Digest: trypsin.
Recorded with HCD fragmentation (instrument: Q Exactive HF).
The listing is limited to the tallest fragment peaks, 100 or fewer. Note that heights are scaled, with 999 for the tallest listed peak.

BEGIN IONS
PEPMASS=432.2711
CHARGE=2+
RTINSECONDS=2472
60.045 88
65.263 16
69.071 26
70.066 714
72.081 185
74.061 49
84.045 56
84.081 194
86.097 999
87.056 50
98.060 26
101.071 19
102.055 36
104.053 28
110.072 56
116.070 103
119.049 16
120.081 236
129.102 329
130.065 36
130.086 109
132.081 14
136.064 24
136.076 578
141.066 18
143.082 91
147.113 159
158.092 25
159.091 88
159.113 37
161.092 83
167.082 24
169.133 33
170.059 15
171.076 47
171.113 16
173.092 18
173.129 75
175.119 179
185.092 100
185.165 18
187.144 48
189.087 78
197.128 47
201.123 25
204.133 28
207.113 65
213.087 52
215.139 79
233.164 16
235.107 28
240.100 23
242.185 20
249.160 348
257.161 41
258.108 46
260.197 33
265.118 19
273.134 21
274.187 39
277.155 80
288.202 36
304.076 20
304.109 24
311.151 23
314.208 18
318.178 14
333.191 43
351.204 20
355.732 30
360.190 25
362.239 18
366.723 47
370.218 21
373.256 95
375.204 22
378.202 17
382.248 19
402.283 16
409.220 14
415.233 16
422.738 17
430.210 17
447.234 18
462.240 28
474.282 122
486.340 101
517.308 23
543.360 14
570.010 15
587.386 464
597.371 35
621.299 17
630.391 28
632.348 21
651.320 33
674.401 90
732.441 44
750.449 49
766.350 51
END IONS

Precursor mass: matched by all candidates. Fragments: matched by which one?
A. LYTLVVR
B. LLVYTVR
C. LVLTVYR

The answer is LYTLVVR, option A. For the b and y ions, the match counts are 8 for A, 3 for B and 2 for C.

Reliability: 99%
Peak assignments:
72.081  imm. V
74.061  imm. T
86.097  imm. L/I
136.076  imm. Y
158.092  y1-NH3+
175.119  y1+
187.144  internal TL-CO
197.128  internal TL-H2O
215.139  internal TL
249.160  a2+
257.161  y2-NH3+
265.118  internal YT
274.187  y2+
277.155  b2+
314.208  internal TLV
360.190  b3-H2O+
366.723  y6-H2O++
373.256  y3+
378.202  b3+
486.340  y4+
587.386  y5+
732.441  y6-H2O+
750.449  y6+